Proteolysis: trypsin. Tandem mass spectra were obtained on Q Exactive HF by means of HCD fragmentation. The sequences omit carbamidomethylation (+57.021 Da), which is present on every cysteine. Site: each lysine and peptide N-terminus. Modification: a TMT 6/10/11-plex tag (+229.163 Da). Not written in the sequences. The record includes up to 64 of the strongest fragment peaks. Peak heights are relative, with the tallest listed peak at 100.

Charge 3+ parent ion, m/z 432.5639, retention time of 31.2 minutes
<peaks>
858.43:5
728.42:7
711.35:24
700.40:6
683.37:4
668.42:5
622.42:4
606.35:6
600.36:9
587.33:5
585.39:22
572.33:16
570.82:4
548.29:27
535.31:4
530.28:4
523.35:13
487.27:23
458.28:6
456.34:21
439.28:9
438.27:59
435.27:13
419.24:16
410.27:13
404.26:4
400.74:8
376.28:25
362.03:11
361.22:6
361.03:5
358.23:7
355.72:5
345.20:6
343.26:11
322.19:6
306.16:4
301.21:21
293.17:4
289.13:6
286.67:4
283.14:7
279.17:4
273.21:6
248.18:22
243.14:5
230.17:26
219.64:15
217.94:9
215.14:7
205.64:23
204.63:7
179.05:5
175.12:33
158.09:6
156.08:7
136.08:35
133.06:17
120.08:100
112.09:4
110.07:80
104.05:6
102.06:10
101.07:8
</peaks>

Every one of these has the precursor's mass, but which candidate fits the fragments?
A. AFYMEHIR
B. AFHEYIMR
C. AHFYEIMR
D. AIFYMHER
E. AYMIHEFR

Best fit: C
Number of matched b and y ions: 2 for A, 6 for B, 10 for C, 2 for D and 3 for E.

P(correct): 99%
Labelled peaks:
immonium F: 120.08
immonium H: 110.07
b2: 438.27
immonium Y: 136.08
y1: 175.12
y4: 548.29
tag ion: 230.17
y5: 711.35
b1: 301.21
y3: 419.24
b2^2+: 219.64
a2: 410.27
immonium E: 102.06
internal EI-CO: 215.14
immonium M: 104.05
y1-NH3: 158.09
y2-NH3: 289.13
a1: 273.21
internal EI: 243.14
y6: 858.43
y2: 306.16
b3^2+: 293.17
immonium R-NH3: 112.09
y4-H2O: 530.28